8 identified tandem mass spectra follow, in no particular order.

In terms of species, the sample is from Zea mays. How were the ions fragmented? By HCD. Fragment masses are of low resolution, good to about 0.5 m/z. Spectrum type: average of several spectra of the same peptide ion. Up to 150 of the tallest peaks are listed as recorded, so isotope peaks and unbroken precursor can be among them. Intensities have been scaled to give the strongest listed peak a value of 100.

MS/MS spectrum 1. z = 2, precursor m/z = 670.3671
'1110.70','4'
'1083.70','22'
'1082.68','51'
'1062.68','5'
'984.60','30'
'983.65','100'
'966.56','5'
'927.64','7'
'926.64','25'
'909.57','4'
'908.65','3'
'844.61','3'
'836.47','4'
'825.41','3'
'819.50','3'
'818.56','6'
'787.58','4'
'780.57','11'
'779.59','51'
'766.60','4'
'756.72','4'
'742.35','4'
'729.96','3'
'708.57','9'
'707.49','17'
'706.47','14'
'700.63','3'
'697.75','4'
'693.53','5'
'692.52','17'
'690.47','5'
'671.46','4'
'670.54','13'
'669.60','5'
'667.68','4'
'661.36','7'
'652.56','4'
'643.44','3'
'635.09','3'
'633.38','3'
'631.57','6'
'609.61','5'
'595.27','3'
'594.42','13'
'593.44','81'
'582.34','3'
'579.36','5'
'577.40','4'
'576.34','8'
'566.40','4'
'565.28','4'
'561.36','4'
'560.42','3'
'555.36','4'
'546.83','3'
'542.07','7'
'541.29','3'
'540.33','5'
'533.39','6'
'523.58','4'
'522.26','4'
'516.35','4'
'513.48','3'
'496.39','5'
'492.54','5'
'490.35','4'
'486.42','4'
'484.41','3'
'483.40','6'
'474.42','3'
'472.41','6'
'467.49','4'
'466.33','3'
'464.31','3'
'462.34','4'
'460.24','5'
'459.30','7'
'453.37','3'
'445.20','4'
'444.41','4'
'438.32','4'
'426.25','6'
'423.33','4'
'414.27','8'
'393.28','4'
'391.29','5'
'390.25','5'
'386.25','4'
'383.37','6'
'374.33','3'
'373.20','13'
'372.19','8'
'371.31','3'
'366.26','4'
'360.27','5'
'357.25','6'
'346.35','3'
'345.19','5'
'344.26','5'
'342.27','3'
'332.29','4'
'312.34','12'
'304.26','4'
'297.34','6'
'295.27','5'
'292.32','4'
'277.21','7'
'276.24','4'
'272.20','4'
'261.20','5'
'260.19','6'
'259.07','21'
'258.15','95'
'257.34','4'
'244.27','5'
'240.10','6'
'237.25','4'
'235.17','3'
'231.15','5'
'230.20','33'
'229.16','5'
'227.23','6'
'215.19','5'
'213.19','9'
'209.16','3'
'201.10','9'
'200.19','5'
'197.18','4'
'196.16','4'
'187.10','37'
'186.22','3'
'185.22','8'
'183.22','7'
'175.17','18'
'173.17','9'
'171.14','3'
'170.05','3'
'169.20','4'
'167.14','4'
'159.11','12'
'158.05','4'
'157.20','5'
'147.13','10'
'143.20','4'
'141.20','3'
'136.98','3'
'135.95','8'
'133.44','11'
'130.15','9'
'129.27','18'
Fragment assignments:
175.17  y1+
312.34  y2+
383.37  y3+
496.39  y4+
593.44  y5+
692.52  y6+
779.59  y7+
926.64  y8+
983.65  y9+
1082.68  y10+
258.15  b2+
357.25  b3+
414.27  b4+
561.36  b5+
844.61  b8+
157.20  y1-H2O+
295.27  y2-NH3+
366.26  y3-NH3+
576.34  y5-NH3+
909.57  y8-NH3+
966.56  y9-NH3+
230.20  a2+
159.11  immonium W
577.40  y5-NH3+ iso1
594.42  y5+ iso1
693.53  y6+ iso1
780.57  y7+ iso1
927.64  y8+ iso1
984.60  y9+ iso1
1083.70  y10+ iso1
Match: AWVGFSVPLAHR - 99%
Elemental formula: C64H94N18O14
Monoisotopic mass: 1338.7197 Da
Explained intensity: 50%

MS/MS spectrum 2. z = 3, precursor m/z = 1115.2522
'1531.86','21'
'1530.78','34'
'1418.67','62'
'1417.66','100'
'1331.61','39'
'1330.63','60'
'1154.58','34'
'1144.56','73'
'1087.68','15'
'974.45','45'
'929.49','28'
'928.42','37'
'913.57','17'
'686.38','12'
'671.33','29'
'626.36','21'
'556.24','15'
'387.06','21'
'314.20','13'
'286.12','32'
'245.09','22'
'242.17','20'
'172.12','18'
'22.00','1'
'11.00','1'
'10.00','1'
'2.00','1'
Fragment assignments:
974.45  y8+
1087.68  y9+
1144.56  y10+
1330.63  y12+
1417.66  y13+
1530.78  y14+
928.42  b9+
1154.58  b11+
242.17  b3+ or y2-H2O+
929.49  b9+ iso1
1331.61  y12+ iso1
1418.67  y13+ iso1
1531.86  y14+ iso1
Match: AVANKPAFELLNINGNFISGEGIDEVEEILK - 90%
Elemental formula: C150H239N37O49
Monoisotopic mass: 3342.7347 Da
Explained intensity: 74%

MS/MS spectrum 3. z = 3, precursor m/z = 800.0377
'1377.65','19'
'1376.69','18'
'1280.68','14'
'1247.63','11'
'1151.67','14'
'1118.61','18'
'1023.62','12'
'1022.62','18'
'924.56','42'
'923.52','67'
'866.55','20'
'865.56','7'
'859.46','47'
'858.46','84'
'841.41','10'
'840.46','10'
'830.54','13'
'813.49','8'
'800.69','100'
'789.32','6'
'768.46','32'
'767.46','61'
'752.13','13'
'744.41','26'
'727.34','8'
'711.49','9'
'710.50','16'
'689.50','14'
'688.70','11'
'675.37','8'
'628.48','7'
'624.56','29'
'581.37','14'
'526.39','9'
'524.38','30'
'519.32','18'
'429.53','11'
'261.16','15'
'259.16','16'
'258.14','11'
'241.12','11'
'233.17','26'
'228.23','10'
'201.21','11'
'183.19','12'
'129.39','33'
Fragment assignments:
524.38  y4+
710.50  y5+
767.46  y6+
866.55  y7+
923.52  y8+
1022.62  y9+
1151.67  y10+
1280.68  y11+
581.37  b5+
744.41  b6+
858.46  b7+
1118.61  b9+
1247.63  b10+
624.56  b10++
1376.69  b11+
688.70  b11++
258.14  y2-H2O+
259.16  y2-NH3+
727.34  b6-NH3+
840.46  b7-H2O+
711.49  y5+ iso1
768.46  y6+ iso1
859.46  b7+ iso1
924.56  y8+ iso1
1023.62  y9+ iso1
1377.65  b11+ iso1
Match: DTVQHYNPYEEVGVGWTFEK - 99%
Elemental formula: C110H152N26O35
Monoisotopic mass: 2397.0913 Da
Explained intensity: 66%

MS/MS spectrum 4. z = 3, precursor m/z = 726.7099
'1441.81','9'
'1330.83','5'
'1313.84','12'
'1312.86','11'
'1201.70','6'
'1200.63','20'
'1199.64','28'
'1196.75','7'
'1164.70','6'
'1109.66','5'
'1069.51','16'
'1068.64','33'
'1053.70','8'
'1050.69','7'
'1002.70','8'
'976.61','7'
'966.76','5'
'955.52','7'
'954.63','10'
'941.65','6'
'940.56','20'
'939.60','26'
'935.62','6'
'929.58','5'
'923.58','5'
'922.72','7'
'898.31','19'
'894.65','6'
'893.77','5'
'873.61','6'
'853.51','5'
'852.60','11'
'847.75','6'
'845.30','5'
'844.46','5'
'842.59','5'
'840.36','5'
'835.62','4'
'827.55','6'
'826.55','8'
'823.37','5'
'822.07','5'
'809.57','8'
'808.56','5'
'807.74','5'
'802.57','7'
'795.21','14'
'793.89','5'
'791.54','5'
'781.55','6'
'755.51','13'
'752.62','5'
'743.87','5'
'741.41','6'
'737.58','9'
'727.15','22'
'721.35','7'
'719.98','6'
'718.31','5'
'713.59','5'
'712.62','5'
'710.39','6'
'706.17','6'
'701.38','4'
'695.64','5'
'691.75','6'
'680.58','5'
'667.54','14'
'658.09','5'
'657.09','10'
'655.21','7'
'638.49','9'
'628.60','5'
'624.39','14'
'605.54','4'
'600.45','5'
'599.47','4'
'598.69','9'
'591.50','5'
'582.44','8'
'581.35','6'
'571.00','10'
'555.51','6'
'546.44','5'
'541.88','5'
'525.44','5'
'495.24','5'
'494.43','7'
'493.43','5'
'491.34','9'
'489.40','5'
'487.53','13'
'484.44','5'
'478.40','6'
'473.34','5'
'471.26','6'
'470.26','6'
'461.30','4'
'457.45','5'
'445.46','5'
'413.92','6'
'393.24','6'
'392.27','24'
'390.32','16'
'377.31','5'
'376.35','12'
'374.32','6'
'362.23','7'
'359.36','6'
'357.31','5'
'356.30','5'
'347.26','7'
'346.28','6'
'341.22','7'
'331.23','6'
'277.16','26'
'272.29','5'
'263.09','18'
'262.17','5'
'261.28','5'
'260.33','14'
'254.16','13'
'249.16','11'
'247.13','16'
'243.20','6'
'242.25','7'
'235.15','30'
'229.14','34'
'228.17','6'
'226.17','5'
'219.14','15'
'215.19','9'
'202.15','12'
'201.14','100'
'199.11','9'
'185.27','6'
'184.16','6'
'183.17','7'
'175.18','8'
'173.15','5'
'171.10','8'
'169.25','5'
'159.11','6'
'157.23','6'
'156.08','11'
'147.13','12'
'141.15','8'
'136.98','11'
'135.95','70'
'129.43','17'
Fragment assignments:
147.13  y1+
260.33  y2+
359.36  y3+
487.53  y4+
624.39  y5+
737.58  y6+
852.60  y7+
939.60  y8+
1068.64  y9+
1199.64  y10+
600.45  y10++
1312.86  y11+
657.09  y11++
795.21  y13++
844.46  y14++
229.14  b2+
392.27  b3+
491.34  b4+
242.25  y2-H2O+
473.34  b4-H2O+
201.14  a2+
1441.81  y12+ or b12+
135.95  immonium Y
393.24  b3+ iso1
853.51  y7+ iso1
940.56  y8+ iso1
1069.51  y9+ iso1
1200.63  y10+ iso1
Match: DIYVVFELMESDLHQVIK - 99%
Elemental formula: C100H156N22O30S
Monoisotopic mass: 2177.1078 Da
Explained intensity: 37%

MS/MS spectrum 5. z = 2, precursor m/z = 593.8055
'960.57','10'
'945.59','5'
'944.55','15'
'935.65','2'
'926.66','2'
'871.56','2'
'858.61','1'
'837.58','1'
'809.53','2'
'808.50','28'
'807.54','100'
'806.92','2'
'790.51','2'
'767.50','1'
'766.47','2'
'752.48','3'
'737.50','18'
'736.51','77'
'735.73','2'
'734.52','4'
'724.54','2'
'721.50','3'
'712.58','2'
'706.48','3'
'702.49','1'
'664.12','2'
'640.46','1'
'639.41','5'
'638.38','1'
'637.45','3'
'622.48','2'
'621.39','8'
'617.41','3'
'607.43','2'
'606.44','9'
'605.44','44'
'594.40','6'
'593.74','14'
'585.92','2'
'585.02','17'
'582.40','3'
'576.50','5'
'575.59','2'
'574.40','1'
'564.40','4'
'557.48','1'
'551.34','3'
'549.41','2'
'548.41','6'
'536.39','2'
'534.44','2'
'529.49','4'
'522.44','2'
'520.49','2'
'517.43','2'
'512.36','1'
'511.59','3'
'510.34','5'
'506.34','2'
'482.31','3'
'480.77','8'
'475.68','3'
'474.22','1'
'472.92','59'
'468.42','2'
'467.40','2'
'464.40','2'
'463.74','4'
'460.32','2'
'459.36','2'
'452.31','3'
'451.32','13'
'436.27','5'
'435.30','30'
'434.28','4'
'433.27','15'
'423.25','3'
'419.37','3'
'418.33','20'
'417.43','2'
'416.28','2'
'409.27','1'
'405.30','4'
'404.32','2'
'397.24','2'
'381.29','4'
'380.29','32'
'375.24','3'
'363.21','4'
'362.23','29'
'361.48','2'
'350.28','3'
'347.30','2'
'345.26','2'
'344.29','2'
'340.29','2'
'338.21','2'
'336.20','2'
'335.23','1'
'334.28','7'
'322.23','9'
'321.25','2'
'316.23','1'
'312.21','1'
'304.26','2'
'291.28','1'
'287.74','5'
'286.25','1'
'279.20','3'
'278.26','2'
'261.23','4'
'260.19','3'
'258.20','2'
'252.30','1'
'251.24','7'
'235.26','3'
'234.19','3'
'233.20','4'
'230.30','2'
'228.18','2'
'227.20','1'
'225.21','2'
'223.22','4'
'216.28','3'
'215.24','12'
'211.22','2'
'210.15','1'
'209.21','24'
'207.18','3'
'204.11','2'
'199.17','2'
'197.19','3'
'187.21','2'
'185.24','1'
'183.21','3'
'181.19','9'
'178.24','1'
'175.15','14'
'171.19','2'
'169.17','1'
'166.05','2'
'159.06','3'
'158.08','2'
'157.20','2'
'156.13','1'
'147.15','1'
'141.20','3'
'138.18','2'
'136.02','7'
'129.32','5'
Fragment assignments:
175.15  y1+
338.21  y2+
435.30  y3+
548.41  y4+
605.44  y5+
736.51  y6+
807.54  y7+
944.55  y8+
472.92  y8++
380.29  b3+
451.32  b4+
582.40  b5+
639.41  b6+
752.48  b7+
321.25  y2-NH3+
418.33  y3-NH3+
362.23  b3-H2O+
433.27  b4-H2O+
564.40  b5-H2O+
621.39  b6-H2O+
734.52  b7-H2O+
215.24  a2+
585.02  parent-H2O++
363.21  b3-H2O+ iso1
381.29  b3+ iso1
419.37  y3-NH3+ iso1
434.28  b4-H2O+ iso1
436.27  y3+ iso1
452.31  b4+ iso1
549.41  y4+ iso1
606.44  y5+ iso1
622.48  b6-H2O+ iso1
640.46  b6+ iso1
737.50  y6+ iso1
808.50  y7+ iso1
945.59  y8+ iso1
Match: ELHAMGIPYR - 99%
Elemental formula: C53H83N15O14S
Monoisotopic mass: 1185.5965 Da
Explained intensity: 64%

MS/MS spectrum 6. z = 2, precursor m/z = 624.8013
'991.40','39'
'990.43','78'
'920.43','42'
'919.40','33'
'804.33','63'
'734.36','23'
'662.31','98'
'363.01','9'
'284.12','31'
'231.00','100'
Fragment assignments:
662.31  y6+
804.33  y8+
919.40  y9+
990.43  y10+
231.00  a2+
991.40  y10+ iso1
Match: EEADAASSDILK - 90%
Elemental formula: C51H85N13O23
Monoisotopic mass: 1247.5881 Da
Explained intensity: 80%

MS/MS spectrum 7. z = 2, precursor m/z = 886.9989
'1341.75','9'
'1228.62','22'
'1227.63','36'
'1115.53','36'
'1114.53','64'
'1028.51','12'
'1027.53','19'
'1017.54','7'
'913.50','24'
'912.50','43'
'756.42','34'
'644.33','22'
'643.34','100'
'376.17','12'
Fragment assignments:
643.34  y6+
756.42  y7+
912.50  y9+
1027.53  y10+
1114.53  y11+
1227.63  y12+
1017.54  b10+
644.33  y6+ iso1
913.50  y9+ iso1
1028.51  y10+ iso1
1115.53  y11+ iso1
1228.62  y12+ iso1
Match: AVVYLISDGVIPSNIGR - 90%
Elemental formula: C80H133N21O24
Monoisotopic mass: 1771.9832 Da
Explained intensity: 95%

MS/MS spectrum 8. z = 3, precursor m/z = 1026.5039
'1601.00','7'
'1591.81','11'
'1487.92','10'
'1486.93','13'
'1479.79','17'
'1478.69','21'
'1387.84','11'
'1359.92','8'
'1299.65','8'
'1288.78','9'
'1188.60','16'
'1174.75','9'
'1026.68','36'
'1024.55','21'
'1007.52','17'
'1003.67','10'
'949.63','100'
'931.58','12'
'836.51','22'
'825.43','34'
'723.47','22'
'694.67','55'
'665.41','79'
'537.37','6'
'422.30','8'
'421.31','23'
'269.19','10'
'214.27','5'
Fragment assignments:
421.31  y3+
665.41  y5+
825.43  y6+
1478.69  y11+
1591.81  y12+
723.47  b6+
836.51  b7+
949.63  b8+
1174.75  b10+
1288.78  b11+
1387.84  b12+
694.67  b12++
1486.93  b13+
1007.52  y8-NH3+
269.19  b2-NH3+
931.58  b8-H2O+
1359.92  a12+
422.30  y3+ iso1
1479.79  y11+ iso1
1487.92  b13+ iso1
Match: ERPQPDLLPQNVVLYQYQAC[Carbamidomethyl]PFC[Carbamidomethyl]NK - 90%
Elemental formula: C137H209N37O40S2
Monoisotopic mass: 3076.4899 Da
Explained intensity: 82%